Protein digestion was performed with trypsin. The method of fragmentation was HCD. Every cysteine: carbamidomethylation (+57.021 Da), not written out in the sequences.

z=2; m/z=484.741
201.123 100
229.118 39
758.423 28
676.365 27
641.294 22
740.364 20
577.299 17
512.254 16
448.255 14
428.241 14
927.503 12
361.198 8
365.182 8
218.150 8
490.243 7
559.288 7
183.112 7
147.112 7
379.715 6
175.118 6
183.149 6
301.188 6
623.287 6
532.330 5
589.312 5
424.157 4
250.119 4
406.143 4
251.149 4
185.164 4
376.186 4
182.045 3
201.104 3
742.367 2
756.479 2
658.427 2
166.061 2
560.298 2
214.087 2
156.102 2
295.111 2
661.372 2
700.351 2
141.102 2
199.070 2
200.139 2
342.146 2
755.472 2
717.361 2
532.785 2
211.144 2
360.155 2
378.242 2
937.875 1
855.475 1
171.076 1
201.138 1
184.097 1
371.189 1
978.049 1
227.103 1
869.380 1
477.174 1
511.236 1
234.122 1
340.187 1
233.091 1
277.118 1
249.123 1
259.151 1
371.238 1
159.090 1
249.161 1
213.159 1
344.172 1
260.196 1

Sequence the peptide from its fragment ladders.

The neutral mass is 967.467 Da for the 2+ precursor at m/z 484.741.

Stepping through the y ions from the C-terminus, beginning from water plus a proton (19.018):
y1 147.112: +128.094 = K
y2 218.150: +71.038 = A
y3 365.182: +147.032 = M(+15.99)
y4 512.254: +147.072 = F
y5 641.294: +129.040 = E
y6 740.364: +99.070 = V
Last y ion to MH+: 228.11 = a gap consistent with D + L/I, or E + V, or M + P

From these steps alone: {228.11}VEFM(+15.99)AK.

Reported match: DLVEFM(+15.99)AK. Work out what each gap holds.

228.11: DL, 228.111 by calculation
Whole peptide: calculated 967.468 Da, measured 967.467.

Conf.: firm
Interpreted peaks: 201.123 (a2); 229.118 (b2); 676.365 (y6-CH4SO); 641.294 (y5); 740.364 (y6); 577.299 (y5-CH4SO); 512.254 (y4); 448.255 (y4-CH4SO); 365.182 (y3); 218.150 (y2); 147.112 (y1); 301.188 (y3-CH4SO); 623.287 (y5-H2O); 185.164 (int(LV-CO)); 376.186 (int(VEF)); 295.111 (int(FM(+15.99))); 200.139 (y2-H2O); 277.118 (int(EF)); 249.123 (int(EF-CO)); 213.159 (int(LV))